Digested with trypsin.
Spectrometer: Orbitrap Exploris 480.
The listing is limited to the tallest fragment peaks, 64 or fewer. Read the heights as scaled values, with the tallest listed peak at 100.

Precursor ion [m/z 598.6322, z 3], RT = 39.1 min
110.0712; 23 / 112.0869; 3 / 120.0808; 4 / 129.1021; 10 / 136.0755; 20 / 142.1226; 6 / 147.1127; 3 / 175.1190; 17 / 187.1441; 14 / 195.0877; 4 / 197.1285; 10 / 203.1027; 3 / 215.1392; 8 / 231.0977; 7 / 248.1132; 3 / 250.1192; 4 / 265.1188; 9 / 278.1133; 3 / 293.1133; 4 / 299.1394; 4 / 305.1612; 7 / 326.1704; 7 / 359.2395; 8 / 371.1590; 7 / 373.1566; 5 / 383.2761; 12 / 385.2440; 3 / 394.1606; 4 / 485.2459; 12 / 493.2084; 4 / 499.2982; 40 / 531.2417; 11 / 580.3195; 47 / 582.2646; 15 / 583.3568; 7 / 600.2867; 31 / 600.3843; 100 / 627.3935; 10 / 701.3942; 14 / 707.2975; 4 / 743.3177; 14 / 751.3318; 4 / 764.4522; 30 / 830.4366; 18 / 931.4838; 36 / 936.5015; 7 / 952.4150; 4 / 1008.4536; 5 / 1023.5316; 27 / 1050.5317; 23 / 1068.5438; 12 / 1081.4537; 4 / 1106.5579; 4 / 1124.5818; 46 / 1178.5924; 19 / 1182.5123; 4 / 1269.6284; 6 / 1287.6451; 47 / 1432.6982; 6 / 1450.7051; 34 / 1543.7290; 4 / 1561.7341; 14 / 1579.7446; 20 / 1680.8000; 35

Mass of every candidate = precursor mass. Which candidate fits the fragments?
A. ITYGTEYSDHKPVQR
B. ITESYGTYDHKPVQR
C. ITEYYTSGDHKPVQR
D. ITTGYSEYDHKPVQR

Answer: C
In terms of matched b and y ions, the counts are 7 for A, 8 for B, 12 for C and 7 for D.

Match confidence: high
Labelled peaks:
- imm H, 110.0712
- imm R-NH3, 112.0869
- imm Y, 136.0755
- y1, 175.1190
- a2, 187.1441
- b2-H2O, 197.1285
- int. TE-CO, 203.1027
- b2, 215.1392
- int. TE, 231.0977
- int. YT, 265.1188
- int. EY, 293.1133
- b3-H2O, 326.1704
- int. TEY, 394.1606
- y4, 499.2982
- y5, 627.3935
- y6, 764.4522
- y8, 936.5015
- y9, 1023.5316
- y10, 1124.5818
- y11-H2O, 1269.6284
- y11, 1287.6451
- y12-H2O, 1432.6982
- y12, 1450.7051
- y13-H2O, 1561.7341
- y13, 1579.7446
- y14, 1680.8000